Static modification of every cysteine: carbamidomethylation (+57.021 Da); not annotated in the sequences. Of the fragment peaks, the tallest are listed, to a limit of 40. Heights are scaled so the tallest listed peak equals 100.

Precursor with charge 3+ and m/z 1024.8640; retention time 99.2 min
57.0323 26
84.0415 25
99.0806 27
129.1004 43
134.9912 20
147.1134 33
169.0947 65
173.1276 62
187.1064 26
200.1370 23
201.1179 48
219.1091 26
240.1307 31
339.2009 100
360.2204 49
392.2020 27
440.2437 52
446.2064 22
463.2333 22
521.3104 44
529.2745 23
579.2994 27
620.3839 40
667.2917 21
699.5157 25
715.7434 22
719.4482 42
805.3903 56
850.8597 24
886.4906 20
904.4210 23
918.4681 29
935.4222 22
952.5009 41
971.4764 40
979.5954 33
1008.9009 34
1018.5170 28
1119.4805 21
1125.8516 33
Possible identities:
1. TVPAAVPAIVFLSGGQSEEEATLNLN(deam)AMNK, probability 0.30
2. TVPAAVPAIVFLSGGQSEEEATLN(deam)LNAMNK, probability 0.30
Too few site-determining ions to place the modification firmly.
Observed mass: 3071.570 Da
Fragment ions under the best match:
* 147.1134 = y1 +K
* 392.2020 = y3 +MN
* 463.2333 = y4 +A
* 805.3903 = y7 +NLN(deam)
* 918.4681 = y8 +L
* 440.2437 = b5
* 446.2064 = y4-NH3
* 521.3104 = b6-H2O
* 173.1276 = a2
* 339.2009 = int. VPAA

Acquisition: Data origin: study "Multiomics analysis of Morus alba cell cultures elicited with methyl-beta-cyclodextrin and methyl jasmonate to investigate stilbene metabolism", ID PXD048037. Sampled organism(s): Morus alba. Digestion protease: trypsin. Acquisition: CID on 6550 iFunnel Q-TOF LC/MS.